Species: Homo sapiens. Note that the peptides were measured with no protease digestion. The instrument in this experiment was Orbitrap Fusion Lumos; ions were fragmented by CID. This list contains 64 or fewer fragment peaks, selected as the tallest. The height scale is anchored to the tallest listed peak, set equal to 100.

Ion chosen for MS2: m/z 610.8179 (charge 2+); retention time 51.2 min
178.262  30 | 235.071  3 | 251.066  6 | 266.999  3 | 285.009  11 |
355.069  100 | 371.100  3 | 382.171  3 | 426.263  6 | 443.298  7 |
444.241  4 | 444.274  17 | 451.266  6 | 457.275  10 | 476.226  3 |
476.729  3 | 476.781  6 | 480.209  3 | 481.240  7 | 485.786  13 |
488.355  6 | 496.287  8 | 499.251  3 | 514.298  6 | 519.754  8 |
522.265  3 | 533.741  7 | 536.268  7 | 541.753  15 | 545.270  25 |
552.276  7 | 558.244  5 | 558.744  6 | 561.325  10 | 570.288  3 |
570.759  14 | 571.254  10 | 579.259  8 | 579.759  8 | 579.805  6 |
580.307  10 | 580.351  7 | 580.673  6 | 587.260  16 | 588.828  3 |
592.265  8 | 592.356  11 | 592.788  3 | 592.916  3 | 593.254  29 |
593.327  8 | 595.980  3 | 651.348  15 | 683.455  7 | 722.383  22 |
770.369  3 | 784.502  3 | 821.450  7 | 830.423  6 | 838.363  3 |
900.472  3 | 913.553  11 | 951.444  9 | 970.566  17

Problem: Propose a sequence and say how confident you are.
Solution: EAAQVAAEYRL - 99%

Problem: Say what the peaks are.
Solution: 451.266 [y3]; 580.307 [y4]; 651.348 [y5]; 722.383 [y6]; 821.450 [y7]; 499.251 [b5]; 570.288 [b6]; 770.369 [b8]; 545.270 [b10++]; 382.171 [b4-H2O]; 481.240 [b5-H2O]; 552.276 [b6-H2O]; 536.268 [b10-H2O++]